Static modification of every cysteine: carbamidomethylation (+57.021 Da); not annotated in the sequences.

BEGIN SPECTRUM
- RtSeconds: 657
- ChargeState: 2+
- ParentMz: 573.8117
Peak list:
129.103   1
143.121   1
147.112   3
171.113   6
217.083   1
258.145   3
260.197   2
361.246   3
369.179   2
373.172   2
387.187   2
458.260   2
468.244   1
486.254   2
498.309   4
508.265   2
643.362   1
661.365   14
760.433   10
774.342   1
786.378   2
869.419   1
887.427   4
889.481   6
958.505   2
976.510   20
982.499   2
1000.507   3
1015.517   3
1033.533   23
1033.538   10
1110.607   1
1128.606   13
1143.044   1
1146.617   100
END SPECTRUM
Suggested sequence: IGSEVYHTLK [very strong, 99%]
Calculated mass: 1145.6081 Da
Intensity explained: 90%
Bonds covered: 9 of 9
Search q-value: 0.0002
Residues the ladder does not order: none
Explained peaks: y1 (147.112) | y2 (260.197) | y3 (361.246) | y4 (498.309) | y5 (661.365) | y6 (760.433) | y7 (889.481) | y8 (976.510) | y9 (1033.533) | b2 (171.113) | b3 (258.145) | b4 (387.187) | b5 (486.254) | b7 (786.378) | b8 (887.427) | b9 (1000.507) | y1-H2O (129.103) | y5-H2O (643.362) | y8-H2O (958.505) | y9-H2O (1015.517) | y9-H2O²⁺ (508.265) | b4-H2O (369.179) | b5-H2O (468.244) | b8-H2O (869.419) | b9-H2O (982.499) | a2 (143.121) | a5 (458.260) | parent (1146.617) | int. SE (217.083) | int. GSEV (373.172)

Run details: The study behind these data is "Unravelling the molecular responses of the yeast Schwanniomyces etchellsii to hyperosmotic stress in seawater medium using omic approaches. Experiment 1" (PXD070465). Experimental condition: organism: Schwanniomyces etchellsii; strain: CECT 11406; material: yeast cells. The proteins underwent trypsin digestion. Instrument = TripleTOF 6600+.